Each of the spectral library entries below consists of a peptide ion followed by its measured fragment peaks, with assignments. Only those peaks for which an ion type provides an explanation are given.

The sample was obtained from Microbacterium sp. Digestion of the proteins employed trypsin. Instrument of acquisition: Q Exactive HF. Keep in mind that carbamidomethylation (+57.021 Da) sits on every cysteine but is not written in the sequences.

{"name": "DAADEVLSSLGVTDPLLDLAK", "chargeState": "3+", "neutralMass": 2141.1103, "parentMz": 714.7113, "peakList": [[187.071, 100, "b2"], [769.482, 85, "y7"], [159.077, 85, "a2"], [985.562, 48, "y9"], [601.248, 30, "b6"], [1141.646, 29, "y11"], [884.512, 23, "y8"], [502.179, 21, "b5"], [331.233, 13, "y3"], [201.124, 13, "y2-NH3"], [446.261, 12, "y4"], [229.119, 12, "int. EV"], [258.108, 12, "b3"], [245.077, 12, "int. DE"], [439.254, 11, "int. DPLL"], [218.150, 11, "y2"], [559.345, 10, "y5"], [147.113, 9, "y1"], [211.144, 9, "int. PL"], [217.083, 9, "int. TD"], [373.132, 8, "b4"], [672.423, 8, "y6"], [213.087, 7, "int. DP"], [157.097, 7, "int. GV"], [326.174, 7, "int. DPL"]]}
Match confidence: 0.99

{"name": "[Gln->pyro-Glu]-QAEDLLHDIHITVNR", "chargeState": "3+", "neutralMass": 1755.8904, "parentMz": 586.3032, "peakList": [[489.277, 100, "y4"], [602.361, 97, "y5"], [427.145, 65, "b4"], [251.150, 52, "int. LH"], [155.081, 36, "a2"], [739.423, 34, "y6"], [253.092, 34, "int. HD"], [905.394, 33, "b8"], [366.177, 33, "int. LHD"], [175.119, 30, "y1"], [183.076, 29, "b2"], [967.532, 28, "y8"], [245.076, 28, "int. ED"], [1018.471, 25, "b9"], [312.119, 22, "b3"], [223.155, 22, "int. LH-CO"], [852.500, 20, "y7"], [199.181, 15, "int. LL-CO"], [479.259, 15, "int. DLLH"], [201.123, 14, "int. TV"], [540.231, 14, "b5"], [388.230, 13, "y3"], [272.135, 12, "y2-NH3"], [227.176, 10, "int. LL"]]}
Match confidence: 0.99